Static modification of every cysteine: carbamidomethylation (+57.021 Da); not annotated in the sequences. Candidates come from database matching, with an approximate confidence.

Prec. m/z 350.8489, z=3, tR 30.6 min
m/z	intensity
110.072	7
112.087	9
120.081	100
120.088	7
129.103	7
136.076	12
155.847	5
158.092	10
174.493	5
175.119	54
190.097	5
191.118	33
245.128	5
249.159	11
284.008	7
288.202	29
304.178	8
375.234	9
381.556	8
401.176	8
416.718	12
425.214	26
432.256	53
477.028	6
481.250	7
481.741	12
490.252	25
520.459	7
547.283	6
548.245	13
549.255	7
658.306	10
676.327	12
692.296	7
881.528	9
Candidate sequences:
- AFREDGSLR (very high)
Modifications: none
Elemental formula: C44H71N15O15
Theoretical neutral mass: 1049.5254 Da
Precursor error: -0.5 ppm
Intensity explained: 73%
Bond coverage: 8 of 8
Organism: Homo sapiens
Labelled peaks:
112.087 immonium R-NH3
120.081 immonium F
158.092 y1-NH3
175.119 y1
191.118 a2
288.202 y2
304.178 int(FR)
375.234 y3
401.176 int(RED)
416.718 y7^2
432.256 y4
481.250 y8-H2O^2
481.741 y8-NH3^2
490.252 y8^2
547.283 y5
548.245 int(FRED)
676.327 y6

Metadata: Sample source (organism): Homo sapiens. Proteolytic enzyme: trypsin. Fragmentation method: HCD.